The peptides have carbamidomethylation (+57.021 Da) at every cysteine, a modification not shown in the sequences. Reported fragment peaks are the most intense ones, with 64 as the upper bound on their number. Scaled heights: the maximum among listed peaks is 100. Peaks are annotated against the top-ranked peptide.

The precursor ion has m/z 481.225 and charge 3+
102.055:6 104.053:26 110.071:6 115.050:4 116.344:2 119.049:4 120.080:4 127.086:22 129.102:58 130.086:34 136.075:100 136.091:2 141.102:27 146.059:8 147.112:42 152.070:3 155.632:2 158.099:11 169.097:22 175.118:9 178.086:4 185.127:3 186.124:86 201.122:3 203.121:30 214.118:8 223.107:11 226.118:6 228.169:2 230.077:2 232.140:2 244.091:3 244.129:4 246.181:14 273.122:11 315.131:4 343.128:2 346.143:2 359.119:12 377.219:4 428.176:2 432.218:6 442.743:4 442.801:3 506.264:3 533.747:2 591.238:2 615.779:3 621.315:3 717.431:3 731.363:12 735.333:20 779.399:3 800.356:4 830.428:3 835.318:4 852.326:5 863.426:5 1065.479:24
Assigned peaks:
136.075: imm. Y
186.124: a2
129.102: y1-H2O
147.112: y1
130.086: y1-NH3
104.053: imm. M
1065.479: y9
735.333: y6
246.181: y2
359.119: DNE internal
214.118: b2
102.055: imm. E
432.218: y7 2+
863.426: y7
377.219: y3
244.129: DK internal
244.091: NE internal
506.264: y4
228.169: y2-H2O
230.077: DN internal
Candidates:
1. NVYSDKDNEMVK: 0.99
Modified residues: none
Elemental formula: C60H96N16O23S
Calculated monoisotopic mass: 1440.6555 Da
Bond coverage: 8 of 11
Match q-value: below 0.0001
Precursor neutral mass: 1440.653 Da
Order not fixed by the main ion series: N1-V2, S4-D5, D7-N8

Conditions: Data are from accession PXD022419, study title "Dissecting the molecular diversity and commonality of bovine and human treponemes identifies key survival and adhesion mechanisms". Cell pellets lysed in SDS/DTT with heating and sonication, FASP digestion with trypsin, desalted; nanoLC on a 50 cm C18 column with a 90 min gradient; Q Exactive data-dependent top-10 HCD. The sample: material: cell pellet. Digestion of the proteins employed trypsin. Run on Q Exactive.